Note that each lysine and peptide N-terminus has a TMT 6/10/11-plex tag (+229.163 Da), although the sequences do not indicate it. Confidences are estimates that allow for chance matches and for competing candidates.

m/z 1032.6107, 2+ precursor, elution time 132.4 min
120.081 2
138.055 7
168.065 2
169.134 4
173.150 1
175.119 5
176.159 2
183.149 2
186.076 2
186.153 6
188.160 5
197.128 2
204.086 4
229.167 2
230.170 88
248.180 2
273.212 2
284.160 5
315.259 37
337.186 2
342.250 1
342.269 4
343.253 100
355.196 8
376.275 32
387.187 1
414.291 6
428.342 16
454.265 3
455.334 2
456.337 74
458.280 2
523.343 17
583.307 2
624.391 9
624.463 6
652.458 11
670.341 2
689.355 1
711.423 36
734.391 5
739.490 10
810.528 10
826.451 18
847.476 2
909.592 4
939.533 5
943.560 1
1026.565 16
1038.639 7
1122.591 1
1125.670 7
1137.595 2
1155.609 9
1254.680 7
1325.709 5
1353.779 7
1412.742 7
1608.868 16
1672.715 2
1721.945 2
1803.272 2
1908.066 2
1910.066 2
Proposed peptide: LLPVSAVESIDSTFK, strong, 90%
Elemental formula: C89[13C]8H160N18[15N]2O28
Monoisotopic mass: 2063.1920 Da
Mass error: +7.2 ppm
Taxon: Drosophila melanogaster
Annotated peaks: 120.08 imm F | 169.13 PV-CO internal | 197.13 PV internal | 230.17 whole tag | 284.16 PVS internal | 315.26 a1 | 343.25 b1 | 355.20 PVSA internal | 376.28 y1 | 387.19 SAVE internal | 428.34 a2 | 454.27 PVSAV internal | 456.34 b2 | 523.34 y2 | 583.31 PVSAVE internal | 624.39 y3 | 624.46 a4 | 652.46 b4 | 711.42 y4 | 739.49 b5 | 810.53 b6 | 826.45 y5 | 909.59 b7 | 939.53 y6 | 1026.57 y7 | 1038.64 b8 | 1125.67 b9 | 1137.60 y8-H2O | 1155.61 y8 | 1254.68 y9 | 1325.71 y10 | 1353.78 b11 | 1412.74 y11 | 1608.87 y13 | 1721.95 y14

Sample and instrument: Organism: Drosophila melanogaster. enzyme=trypsin. Acquired on Orbitrap Fusion with HCD.